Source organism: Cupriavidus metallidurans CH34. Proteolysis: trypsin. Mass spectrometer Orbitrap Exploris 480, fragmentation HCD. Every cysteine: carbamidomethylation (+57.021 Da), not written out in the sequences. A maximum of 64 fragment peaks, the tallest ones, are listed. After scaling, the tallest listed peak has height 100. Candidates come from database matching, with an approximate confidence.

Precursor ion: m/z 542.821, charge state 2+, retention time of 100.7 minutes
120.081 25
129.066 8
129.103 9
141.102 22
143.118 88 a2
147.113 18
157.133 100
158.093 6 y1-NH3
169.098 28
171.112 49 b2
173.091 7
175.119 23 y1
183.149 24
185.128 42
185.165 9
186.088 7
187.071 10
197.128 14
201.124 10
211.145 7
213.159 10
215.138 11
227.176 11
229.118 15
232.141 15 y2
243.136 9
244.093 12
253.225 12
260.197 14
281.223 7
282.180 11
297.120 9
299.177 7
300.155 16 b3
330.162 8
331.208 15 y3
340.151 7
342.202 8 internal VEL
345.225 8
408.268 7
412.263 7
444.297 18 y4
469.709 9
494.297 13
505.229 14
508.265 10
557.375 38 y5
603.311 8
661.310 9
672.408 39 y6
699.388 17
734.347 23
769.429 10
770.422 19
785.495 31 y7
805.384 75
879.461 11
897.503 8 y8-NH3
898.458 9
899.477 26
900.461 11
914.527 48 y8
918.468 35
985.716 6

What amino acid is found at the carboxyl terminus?
Arginine, i.e. R.

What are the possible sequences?
AVELDLLVGR (99%)

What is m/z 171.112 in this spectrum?
m/z 171.112, ion b2, the first 2 residues (AV), charge 1+.

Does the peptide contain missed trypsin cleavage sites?
None present.

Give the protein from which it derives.
Heavy metal cation tricomponent efflux membrane fusion protein NimB (CzcB-like) (nimB, Q1LBD5), residues 218 to 227.